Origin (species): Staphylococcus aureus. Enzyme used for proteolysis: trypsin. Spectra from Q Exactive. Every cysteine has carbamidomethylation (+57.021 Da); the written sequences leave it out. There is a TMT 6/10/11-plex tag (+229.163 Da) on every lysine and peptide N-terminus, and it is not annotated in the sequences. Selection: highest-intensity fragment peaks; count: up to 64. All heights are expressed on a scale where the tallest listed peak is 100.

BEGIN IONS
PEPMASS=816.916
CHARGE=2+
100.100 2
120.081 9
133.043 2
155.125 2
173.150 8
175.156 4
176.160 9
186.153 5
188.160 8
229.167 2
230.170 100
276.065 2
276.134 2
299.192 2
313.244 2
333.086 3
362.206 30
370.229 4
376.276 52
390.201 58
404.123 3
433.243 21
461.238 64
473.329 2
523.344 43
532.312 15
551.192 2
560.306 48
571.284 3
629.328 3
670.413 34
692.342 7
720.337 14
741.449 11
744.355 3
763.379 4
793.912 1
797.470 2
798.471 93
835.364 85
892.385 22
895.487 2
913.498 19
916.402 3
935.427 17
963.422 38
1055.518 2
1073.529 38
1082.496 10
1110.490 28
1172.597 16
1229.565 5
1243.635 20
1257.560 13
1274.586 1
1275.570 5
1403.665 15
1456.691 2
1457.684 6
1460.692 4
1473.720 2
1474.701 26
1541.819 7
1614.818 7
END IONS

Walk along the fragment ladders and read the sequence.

The precursor ion at m/z 816.916 carries charge 2+, so its neutral mass is 1631.817 Da.

y-ion ladder, read starting at the C-terminus, from H2O plus a proton (19.018):
y1 376.276: +357.258 = K(+229.16)
y2 523.344: +147.068 = F
y3 670.413: +147.069 = F
y4 741.449: +71.036 = A
y5 798.471: +57.022 = G
y6 913.498: +115.027 = D
y7 1073.529: +160.031 = C(+57.02)
y8 1172.597: +99.068 = V
y9 1243.635: +71.038 = A
Last y ion to MH+: 389.19 = C(+57.02) with the terminal +229.16

b series, N-terminal residue first, counted from a proton (1.007):
b1 390.201: +389.194 = C(+57.02) with the terminal +229.16
b2 461.238: +71.037 = A
b3 560.306: +99.068 = V
b4 720.337: +160.031 = C(+57.02)
b5 835.364: +115.027 = D
b6 892.385: +57.021 = G
b7 963.422: +71.037 = A
b8 1110.490: +147.068 = F
b9 1257.560: +147.070 = F
Subtracting water and the last b ion from MH+: 357.25 = K(+229.16)

Peptide: CAVCDGAFFK | calculated mass: 1631.821 Da.

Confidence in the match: secure
Annotated peaks:
  230.170 whole tag
  798.471 y5
  835.364 b5
  461.238 b2
  390.201 b1
  376.276 y1
  560.306 b3
  523.344 y2
  1073.529 y7
  963.422 b7
  670.413 y3
  362.206 a1
  1110.490 b8
  892.385 b6
  433.243 a2
  1243.635 y9
  913.498 y6
  935.427 a7
  1172.597 y8
  532.312 a3
  720.337 b4
  1257.560 b9
  741.449 y4
  1082.496 a8
  120.081 imm(F)
  692.342 a4
  1229.565 a9
  404.123 CDGA internal
  333.086 CDG internal
  133.043 imm(C(cam))
  276.065 CD internal
  895.487 y6-H2O
  1055.518 y7-H2O
  276.134 GAF internal